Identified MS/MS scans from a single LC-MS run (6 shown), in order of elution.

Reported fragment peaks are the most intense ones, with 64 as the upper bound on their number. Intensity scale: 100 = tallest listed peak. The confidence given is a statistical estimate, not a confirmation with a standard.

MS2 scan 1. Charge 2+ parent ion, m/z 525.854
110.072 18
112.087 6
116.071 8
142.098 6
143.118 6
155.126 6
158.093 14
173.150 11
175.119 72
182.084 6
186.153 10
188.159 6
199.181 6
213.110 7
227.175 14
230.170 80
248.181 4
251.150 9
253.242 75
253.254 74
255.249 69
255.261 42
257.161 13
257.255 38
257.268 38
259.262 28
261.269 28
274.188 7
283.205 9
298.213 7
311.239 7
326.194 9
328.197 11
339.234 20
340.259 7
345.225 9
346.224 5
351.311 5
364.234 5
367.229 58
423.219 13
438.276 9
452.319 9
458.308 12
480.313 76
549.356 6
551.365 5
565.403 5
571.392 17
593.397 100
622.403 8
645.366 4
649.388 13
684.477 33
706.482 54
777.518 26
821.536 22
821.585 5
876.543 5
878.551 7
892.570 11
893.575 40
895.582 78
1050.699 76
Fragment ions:
* 110.072 = imm(H)
* 112.087 = imm(R-NH3)
* 158.093 = y1-NH3
* 175.119 = y1
* 230.170 = cleaved tag
* 257.161 = y2-NH3
* 274.188 = y2
* 298.213 = internal-LLA
* 328.197 = y3-NH3
* 339.234 = a1
* 340.259 = internal-LLL
* 345.225 = y3
* 367.229 = b1
* 452.319 = a2
* 458.308 = y4
* 480.313 = b2
* 565.403 = a3
* 571.392 = y5
* 593.397 = b3
* 684.477 = y6
* 706.482 = b4
* 777.518 = b5
* 1050.699 = parent
Candidate: (+229.16)-HLLLAVR (prob. 99%)

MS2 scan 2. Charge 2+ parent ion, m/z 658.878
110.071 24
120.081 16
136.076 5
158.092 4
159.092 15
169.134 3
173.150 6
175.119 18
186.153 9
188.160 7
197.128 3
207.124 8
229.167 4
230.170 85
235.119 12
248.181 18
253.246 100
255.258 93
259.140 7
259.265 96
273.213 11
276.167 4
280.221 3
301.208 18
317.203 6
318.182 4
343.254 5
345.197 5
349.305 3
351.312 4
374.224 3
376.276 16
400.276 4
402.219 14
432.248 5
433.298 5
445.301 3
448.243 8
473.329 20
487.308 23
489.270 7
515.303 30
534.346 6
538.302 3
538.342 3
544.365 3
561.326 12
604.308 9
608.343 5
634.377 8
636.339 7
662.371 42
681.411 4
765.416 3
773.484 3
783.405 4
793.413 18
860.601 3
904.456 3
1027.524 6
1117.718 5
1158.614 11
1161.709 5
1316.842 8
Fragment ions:
* 120.081 = imm(F)
* 230.170 = cleaved tag
* 273.213 = a1
* 301.208 = b1
* 376.276 = y1
* 432.248 = b2
* 433.298 = y2
* 489.270 = b3
* 534.346 = y3
* 608.343 = a4
* 636.339 = b4
* 681.411 = y4
* 783.405 = b5
Candidate: (+229.16)-AMGFFTGK(+229.16) (prob. 90%)

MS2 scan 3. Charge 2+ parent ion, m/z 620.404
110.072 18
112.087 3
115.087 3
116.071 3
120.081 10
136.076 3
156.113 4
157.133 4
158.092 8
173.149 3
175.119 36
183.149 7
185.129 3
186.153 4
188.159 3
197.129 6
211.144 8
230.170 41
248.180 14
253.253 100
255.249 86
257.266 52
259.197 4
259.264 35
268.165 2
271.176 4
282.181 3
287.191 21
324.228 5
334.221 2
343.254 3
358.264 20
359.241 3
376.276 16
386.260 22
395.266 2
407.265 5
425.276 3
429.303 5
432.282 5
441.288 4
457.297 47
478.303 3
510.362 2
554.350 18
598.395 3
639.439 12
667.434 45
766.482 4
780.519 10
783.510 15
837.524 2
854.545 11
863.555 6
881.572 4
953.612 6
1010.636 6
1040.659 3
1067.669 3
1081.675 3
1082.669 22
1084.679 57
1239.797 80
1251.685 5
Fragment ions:
* 112.087 = imm(R-NH3)
* 158.092 = y1-NH3
* 175.119 = y1
* 230.170 = cleaved tag
* 259.197 = a1
* 268.165 = internal-VAP
* 271.176 = y2-NH3
* 282.181 = internal-APL
* 287.191 = b1
* 324.228 = internal-PLL
* 358.264 = a2
* 359.241 = y3
* 386.260 = b2
* 395.266 = internal-APLL
* 425.276 = internal-PLLT
* 429.303 = a3
* 457.297 = b3
* 554.350 = b4
* 639.439 = a5
* 667.434 = b5
* 766.482 = y7-NH3
* 780.519 = b6
* 783.510 = y7
* 837.524 = y8-NH3
* 854.545 = y8
* 863.555 = b7-H2O
* 881.572 = b7
* 953.612 = y9
* 1239.797 = parent
Candidate: (+229.16)-GVAPLLTALR (prob. 99%)

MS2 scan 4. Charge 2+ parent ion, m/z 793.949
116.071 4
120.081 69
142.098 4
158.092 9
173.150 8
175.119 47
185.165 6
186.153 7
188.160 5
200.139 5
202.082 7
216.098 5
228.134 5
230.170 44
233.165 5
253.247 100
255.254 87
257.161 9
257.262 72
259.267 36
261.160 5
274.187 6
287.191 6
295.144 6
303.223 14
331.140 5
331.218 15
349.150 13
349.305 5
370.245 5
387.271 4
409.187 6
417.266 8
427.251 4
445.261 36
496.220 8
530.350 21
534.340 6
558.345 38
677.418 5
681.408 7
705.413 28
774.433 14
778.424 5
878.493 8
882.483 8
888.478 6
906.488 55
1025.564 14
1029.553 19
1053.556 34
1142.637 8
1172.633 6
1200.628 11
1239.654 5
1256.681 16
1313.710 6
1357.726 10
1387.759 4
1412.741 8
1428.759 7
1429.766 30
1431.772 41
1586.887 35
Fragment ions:
* 120.081 = imm(F)
* 158.092 = y1-NH3
* 175.119 = y1
* 200.139 = internal-NI-CO
* 202.082 = internal-SN
* 228.134 = internal-NI
* 230.170 = cleaved tag
* 233.165 = internal-IF-CO
* 257.161 = y2-NH3
* 261.160 = internal-IF
* 274.187 = y2
* 295.144 = internal-FF
* 303.223 = a1
* 331.140 = internal-FSN-H2O
* 331.218 = b1
* 349.150 = internal-FSN
* 370.245 = y3-NH3
* 387.271 = y3
* 409.187 = internal-NFF
* 417.266 = a2
* 427.251 = b2-H2O
* 445.261 = b2
* 496.220 = internal-FSNF
* 530.350 = a3
* 534.340 = y4
* 558.345 = b3
* 677.418 = a4
* 681.408 = y5
* 705.413 = b4
* 774.433 = b5-H2O
* 778.424 = y6-NH3
* 878.493 = a6
* 882.483 = y7
* 888.478 = b6-H2O
* 906.488 = b6
* 1025.564 = a7
* 1029.553 = y8
* 1053.556 = b7
* 1142.637 = y9
* 1172.633 = a8
* 1200.628 = b8
* 1239.654 = y10-NH3
* 1256.681 = y10
* 1313.710 = b9
* 1586.887 = parent
Candidate: (+229.16)-TNIFSNFFLVR (prob. 99%)

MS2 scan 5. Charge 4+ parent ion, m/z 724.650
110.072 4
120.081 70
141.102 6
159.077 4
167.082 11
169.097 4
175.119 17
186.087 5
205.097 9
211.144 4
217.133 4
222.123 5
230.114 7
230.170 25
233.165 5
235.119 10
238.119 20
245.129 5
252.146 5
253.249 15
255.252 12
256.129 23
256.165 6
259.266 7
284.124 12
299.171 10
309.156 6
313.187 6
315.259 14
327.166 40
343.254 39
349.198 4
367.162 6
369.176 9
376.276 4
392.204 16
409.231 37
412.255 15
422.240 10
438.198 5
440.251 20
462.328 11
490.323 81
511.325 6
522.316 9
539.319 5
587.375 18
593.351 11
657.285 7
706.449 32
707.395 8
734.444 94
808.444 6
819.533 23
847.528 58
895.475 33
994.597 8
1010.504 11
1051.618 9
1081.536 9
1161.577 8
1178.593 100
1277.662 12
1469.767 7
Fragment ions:
* 110.072 = imm(H)
* 120.081 = imm(F)
* 141.102 = internal-PA-CO
* 159.077 = internal-SA
* 169.097 = internal-PA
* 175.119 = y1
* 186.087 = internal-GQ
* 205.097 = internal-FG
* 211.144 = internal-LP
* 217.133 = internal-FP-CO
* 230.114 = internal-SAA
* 230.170 = cleaved tag
* 235.119 = internal-PH
* 238.119 = internal-PSA-H2O
* 245.129 = internal-FP
* 256.129 = internal-PSA
* 256.165 = internal-AAL
* 284.124 = internal-PAD
* 299.171 = internal-NAL
* 315.259 = a1
* 327.166 = internal-PSAA
* 343.254 = b1
* 392.204 = y3-NH3
* 409.231 = y3
* 440.251 = internal-PSAAL
* 462.328 = a2
* 490.323 = b2
* 522.316 = y4
* 539.319 = internal-PSAALV
* 587.375 = b3
* 593.351 = y5
* 706.449 = a4
* 707.395 = y6
* 734.444 = b4
* 808.444 = y7
* 819.533 = a5
* 847.528 = b5
* 895.475 = y8
* 994.597 = b6
* 1010.504 = y9
* 1051.618 = b7
* 1081.536 = y10
* 1178.593 = y11
* 1277.662 = y12
Candidate: (+229.16)-LFPFLFGQPSAALVPADSTNALPHR (prob. 99%)

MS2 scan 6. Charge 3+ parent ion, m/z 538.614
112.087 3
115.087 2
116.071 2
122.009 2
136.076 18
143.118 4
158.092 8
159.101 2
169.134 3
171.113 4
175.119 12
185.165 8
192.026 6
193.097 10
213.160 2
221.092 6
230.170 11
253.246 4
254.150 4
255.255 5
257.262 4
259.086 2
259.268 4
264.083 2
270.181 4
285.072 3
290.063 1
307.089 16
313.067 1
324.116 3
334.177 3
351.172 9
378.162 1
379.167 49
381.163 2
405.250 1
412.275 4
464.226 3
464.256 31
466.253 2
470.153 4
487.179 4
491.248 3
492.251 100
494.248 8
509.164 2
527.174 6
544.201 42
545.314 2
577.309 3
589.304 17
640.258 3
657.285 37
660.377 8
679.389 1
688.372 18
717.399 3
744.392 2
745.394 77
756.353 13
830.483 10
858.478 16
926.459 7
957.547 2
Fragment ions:
* 112.087 = imm(R-NH3)
* 136.076 = imm(Y)
* 143.118 = internal-GL-CO
* 158.092 = y1-NH3
* 171.113 = internal-GL
* 175.119 = y1
* 185.165 = internal-LV-CO
* 193.097 = internal-GY-CO
* 213.160 = internal-LV
* 221.092 = internal-GY
* 230.170 = cleaved tag
* 254.150 = internal-PVG
* 270.181 = internal-VGL
* 285.072 = internal-YC[+45.9877]-CO
* 307.089 = y2-NH3
* 313.067 = internal-YC[+45.9877]
* 324.116 = y2
* 334.177 = internal-IGY
* 351.172 = a1
* 379.167 = b1
* 464.256 = a2
* 470.153 = y3-NH3
* 487.179 = y3
* 492.251 = b2
* 527.174 = y4-NH3
* 544.201 = y4
* 589.304 = b3
* 640.258 = y5-NH3
* 657.285 = y5
* 660.377 = a4
* 688.372 = b4
* 717.399 = a5
* 745.394 = b5
* 756.353 = y6
* 830.483 = a6
* 858.478 = b6
* 926.459 = y8
* 957.547 = b7
Candidate: [+229.1629]-C[+45.9877]IPVGLVIGYC[+45.9877]R (prob. 90%)

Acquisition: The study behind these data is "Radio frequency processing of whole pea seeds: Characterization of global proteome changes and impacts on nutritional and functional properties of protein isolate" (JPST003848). Biological source: Lathyrus oleraceus subsp. oleraceus. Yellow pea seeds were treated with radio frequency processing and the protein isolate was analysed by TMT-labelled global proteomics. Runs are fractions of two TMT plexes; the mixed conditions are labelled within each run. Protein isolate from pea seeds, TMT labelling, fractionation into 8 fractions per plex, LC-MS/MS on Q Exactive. Sample conditions: material: seed protein isolate. Peptides were produced with trypsin as the protease. Mass spectrometer used: Q Exactive.